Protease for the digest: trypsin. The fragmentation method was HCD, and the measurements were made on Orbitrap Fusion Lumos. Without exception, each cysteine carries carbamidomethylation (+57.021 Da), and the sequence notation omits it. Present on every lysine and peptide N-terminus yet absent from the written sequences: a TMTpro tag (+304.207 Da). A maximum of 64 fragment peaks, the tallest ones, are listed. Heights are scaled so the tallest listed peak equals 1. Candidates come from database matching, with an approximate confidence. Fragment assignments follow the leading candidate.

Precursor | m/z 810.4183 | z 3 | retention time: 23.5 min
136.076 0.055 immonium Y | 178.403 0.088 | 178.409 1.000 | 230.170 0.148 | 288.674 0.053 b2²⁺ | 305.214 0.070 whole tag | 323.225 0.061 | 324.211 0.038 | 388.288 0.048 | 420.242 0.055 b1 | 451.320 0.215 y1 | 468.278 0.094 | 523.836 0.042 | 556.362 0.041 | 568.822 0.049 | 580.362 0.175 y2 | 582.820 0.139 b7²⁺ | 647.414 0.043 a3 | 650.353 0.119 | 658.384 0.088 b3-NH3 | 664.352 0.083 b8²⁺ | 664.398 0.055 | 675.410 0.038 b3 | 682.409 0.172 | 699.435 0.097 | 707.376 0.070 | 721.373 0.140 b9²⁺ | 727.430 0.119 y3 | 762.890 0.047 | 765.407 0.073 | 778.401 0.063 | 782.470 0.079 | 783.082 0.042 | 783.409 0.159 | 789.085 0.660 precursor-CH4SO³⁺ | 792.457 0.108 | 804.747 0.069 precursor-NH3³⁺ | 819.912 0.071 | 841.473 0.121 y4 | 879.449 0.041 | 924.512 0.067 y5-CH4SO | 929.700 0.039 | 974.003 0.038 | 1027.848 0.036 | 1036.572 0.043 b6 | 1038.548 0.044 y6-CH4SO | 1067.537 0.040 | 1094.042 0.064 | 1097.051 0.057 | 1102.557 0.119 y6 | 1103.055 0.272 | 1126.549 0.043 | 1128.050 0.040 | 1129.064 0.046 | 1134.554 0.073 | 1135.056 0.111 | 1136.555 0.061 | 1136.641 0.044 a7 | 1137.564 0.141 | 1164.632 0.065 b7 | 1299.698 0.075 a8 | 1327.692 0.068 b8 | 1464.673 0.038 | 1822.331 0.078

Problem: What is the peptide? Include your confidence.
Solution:
1) DRVPTYQYNM(ox)NFEK (99%)